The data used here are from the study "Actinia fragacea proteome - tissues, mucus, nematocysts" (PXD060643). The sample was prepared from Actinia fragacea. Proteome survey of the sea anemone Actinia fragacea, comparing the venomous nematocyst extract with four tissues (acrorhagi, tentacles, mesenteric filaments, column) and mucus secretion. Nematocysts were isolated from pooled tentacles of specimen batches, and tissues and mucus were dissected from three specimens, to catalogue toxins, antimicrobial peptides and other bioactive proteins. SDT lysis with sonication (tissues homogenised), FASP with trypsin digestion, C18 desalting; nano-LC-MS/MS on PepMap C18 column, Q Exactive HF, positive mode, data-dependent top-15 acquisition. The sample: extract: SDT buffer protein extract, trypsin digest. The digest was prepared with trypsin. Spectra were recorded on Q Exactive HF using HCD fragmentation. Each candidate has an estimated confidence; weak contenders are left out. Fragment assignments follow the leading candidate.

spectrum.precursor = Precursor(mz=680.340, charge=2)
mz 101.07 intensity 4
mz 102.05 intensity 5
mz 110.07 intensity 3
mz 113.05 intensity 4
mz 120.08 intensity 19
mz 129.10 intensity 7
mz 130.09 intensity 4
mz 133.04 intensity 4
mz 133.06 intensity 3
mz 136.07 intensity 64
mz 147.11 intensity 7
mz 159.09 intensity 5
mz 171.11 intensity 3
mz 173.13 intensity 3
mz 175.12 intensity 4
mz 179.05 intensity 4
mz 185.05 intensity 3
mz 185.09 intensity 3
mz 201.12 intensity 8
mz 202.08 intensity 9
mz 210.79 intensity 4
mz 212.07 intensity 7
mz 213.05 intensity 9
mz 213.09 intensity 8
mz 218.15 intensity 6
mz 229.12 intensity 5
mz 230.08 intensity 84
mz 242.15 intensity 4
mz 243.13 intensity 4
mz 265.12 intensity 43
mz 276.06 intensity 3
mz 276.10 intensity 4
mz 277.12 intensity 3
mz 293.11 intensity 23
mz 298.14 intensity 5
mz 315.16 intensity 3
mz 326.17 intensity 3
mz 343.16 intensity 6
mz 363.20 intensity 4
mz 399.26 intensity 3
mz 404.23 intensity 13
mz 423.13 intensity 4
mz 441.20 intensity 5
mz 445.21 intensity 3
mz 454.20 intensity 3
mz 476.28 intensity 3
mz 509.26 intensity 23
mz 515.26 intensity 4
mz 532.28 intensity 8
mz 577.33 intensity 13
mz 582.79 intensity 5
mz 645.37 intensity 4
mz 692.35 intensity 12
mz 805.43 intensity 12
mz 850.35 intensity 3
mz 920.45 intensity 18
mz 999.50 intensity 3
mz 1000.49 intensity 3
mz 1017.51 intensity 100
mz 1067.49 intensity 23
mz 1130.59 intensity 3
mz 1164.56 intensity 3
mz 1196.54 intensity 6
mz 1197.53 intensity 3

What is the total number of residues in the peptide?
It contains 12 residues.

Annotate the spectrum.
y1 +R (175.12), y3 +TS (363.20), y4 +L (476.28), y5 +T (577.33), y6 +D (692.35), y9 +PDL (1017.51), y9^2 (509.26), b2 +DN (230.08), b3 +L (343.16), y9-H2O (999.50), y9-NH3 (1000.49), b2-H2O (212.07), b2-NH3 (213.05), a2 (202.08), a3 (315.16), int(PD-CO) (185.09), int(DL-CO) (201.12), int(PD) (213.09), int(DL) (229.12), int(LPD) (326.17), int(PDLD) (441.20)

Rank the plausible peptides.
{"DNLPDLDTLTSR": "99%"}